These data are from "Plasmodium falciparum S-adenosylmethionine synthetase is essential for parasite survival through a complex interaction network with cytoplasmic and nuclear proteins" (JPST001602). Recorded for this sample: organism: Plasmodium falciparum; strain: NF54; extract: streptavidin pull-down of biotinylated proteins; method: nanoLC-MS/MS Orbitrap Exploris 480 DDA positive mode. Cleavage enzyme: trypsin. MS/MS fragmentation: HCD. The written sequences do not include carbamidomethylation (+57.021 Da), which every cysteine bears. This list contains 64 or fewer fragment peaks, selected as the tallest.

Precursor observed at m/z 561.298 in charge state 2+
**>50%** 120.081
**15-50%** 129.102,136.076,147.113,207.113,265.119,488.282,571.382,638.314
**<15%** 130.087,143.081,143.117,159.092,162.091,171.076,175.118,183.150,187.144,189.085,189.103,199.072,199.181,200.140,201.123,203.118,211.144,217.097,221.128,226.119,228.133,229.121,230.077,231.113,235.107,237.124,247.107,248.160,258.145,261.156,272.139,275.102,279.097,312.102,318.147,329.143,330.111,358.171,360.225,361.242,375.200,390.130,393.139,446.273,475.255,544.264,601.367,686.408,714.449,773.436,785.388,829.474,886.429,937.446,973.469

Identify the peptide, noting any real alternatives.
EYDIIINNK (secure)

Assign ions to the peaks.
  129.102 y1-H2O
  130.087 y1-NH3
  136.076 imm(Y)
  147.113 y1
  261.156 y2
  265.119 a2
  275.102 b2-H2O
  358.171 y3-NH3
  375.200 y3
  390.130 b3-H2O
  488.282 y4
  601.367 y5
  714.449 y6
  829.474 y7
Further peaks fit a co-eluting peptide: FSTFYDNVK (2+, m/z 560.77): b2 235.107, y3 360.225, y5 638.314, y6 785.388, y7 886.429, y8 973.469